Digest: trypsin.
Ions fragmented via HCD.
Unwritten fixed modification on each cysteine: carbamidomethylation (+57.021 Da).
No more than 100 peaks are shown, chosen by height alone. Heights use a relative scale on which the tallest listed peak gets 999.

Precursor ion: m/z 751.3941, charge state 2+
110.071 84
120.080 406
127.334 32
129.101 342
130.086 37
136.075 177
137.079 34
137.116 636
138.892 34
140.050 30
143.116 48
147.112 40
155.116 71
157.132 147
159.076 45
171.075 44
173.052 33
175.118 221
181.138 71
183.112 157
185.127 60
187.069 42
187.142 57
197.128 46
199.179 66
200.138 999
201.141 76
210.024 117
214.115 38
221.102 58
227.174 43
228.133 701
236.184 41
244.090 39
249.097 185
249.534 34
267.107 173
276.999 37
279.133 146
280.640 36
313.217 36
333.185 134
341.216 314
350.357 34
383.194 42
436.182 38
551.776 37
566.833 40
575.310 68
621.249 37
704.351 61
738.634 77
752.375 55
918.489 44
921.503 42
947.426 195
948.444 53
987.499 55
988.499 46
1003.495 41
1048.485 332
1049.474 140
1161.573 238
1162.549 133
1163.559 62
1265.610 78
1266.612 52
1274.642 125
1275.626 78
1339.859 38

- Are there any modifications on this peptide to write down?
  Yes, it has deamidation on Q8.

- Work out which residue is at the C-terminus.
  R, that is, arginine.

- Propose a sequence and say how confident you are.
  NILLTNEQ[Deamidated]LESAR [0.90]; alternatively NILLTN[Deamidated]EQLESAR [0.05]

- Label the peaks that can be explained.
  int(SA) 159.076 | y1 175.118 | int(IL-CO) 199.179 | a2 200.138 | a2 13C 201.141 | int(IL) 227.174 | b2 228.133 | int(NE) 244.090 | a3 313.217 | y3 333.185 | b3 341.216 | y5 575.310 | y6 704.351 | y8 947.426 | y9 1048.485 | y10 1161.573 | y11 1274.642

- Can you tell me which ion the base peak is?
  m/z 200.138 is identified as a2, representing the first 2 residues (NI), charge 1+, minus CO.

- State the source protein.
  Sideroflexin-1 (SFXN1, Q9H9B4), residues 36 to 48.

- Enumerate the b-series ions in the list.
  b2 and b3.